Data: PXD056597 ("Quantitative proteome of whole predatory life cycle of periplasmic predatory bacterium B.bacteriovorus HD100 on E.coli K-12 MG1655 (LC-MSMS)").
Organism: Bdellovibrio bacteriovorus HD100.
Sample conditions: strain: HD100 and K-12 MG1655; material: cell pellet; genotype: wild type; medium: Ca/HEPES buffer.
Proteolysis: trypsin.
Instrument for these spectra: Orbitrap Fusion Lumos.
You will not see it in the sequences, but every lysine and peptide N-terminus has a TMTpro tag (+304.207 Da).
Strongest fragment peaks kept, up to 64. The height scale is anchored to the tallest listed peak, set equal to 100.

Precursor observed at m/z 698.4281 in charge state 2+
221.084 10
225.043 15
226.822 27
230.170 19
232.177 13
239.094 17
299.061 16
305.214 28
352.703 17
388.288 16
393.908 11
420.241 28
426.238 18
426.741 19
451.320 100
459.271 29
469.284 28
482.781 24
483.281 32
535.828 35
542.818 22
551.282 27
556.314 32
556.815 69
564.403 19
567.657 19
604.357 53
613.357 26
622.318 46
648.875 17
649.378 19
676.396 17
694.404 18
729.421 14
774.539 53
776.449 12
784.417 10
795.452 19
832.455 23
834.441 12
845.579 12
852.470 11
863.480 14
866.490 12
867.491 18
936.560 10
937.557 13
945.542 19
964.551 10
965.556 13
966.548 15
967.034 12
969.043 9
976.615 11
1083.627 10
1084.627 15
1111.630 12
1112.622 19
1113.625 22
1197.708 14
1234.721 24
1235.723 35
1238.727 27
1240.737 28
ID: DMAPLLK (70%); alternatively DMAPILK (30%)
Observed mass: 1394.842 Da
Ions assigned (best match):
451.320  y1
774.539  y4
622.318  b3
305.214  cleaved tag
420.241  b1
551.282  b2
832.455  b5
564.403  y2
945.542  b6
845.579  y5
976.615  y6
Probably co-isolated: RNEFIFIATNEK [z=3] - y3 694.404, y4 795.452, y5 866.490, b5 964.551